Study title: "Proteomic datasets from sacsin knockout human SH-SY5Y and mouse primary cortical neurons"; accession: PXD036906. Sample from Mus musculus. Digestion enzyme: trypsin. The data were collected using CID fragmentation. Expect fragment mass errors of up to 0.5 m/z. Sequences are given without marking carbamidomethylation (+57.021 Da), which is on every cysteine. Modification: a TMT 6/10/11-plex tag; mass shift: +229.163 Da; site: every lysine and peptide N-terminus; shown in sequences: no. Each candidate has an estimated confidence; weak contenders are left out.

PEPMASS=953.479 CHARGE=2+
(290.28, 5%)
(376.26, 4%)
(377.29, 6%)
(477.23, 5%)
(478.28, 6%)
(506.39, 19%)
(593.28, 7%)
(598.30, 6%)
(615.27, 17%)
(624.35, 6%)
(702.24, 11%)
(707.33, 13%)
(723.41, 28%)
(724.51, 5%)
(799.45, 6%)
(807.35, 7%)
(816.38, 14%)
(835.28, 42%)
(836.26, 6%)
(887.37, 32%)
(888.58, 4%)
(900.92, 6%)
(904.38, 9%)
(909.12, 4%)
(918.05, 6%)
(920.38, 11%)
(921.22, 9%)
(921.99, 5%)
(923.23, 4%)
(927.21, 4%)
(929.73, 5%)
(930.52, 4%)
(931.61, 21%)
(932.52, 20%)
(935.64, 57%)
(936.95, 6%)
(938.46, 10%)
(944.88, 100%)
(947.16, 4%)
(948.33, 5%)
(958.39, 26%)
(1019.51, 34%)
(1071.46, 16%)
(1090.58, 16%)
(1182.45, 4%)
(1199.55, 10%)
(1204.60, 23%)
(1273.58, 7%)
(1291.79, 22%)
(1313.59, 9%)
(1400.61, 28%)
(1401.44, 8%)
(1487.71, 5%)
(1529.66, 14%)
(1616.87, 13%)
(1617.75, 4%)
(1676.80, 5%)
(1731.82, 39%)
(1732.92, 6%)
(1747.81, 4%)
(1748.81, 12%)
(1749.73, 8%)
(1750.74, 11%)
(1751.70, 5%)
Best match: FESNQLAANSPVEDR
Conf.: 0.99
Modifications: only the fixed ones
Explained intensity: 68%
Cleavages seen: 13 of 14
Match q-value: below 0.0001
Source protein: [Pyruvate dehydrogenase [acetyl-transferring]]-phosphatase 2, mitochondrial (Pdp2, Q504M2)
Residues: 112-126
Residues the ladder does not order: P11-V12
Ions assigned: 290.28 = y2 +DR | 615.27 = y5 +PVE | 702.24 = y6 +S | 816.38 = y7 +N | 887.37 = y8 +A | 958.39 = y9 +A | 1071.46 = y10 +L | 1199.55 = y11 +Q | 1313.59 = y12 +N | 1400.61 = y13 +S | 1529.66 = y14 +E | 377.29 = b1 +F | 506.39 = b2 +E | 593.28 = b3 +S | 707.33 = b4 +N | 835.28 = b5 +Q | 948.33 = b6 +L | 1019.51 = b7 +A | 1090.58 = b8 +A | 1204.60 = b9 +N | 1291.79 = b10 +S | 1487.71 = b12 +PV | 1616.87 = b13 +E | 1731.82 = b14 +D | 598.30 = y5-NH3 | 799.45 = y7-NH3 | 1273.58 = b10-H2O | 478.28 = a2 | 807.35 = a5 | 920.38 = a6 | 944.88 = p-H2O 2+ | 836.26 = b5 iso1 | 1401.44 = y13 iso1 | 1617.75 = b13 iso1 | 1732.92 = b14 iso1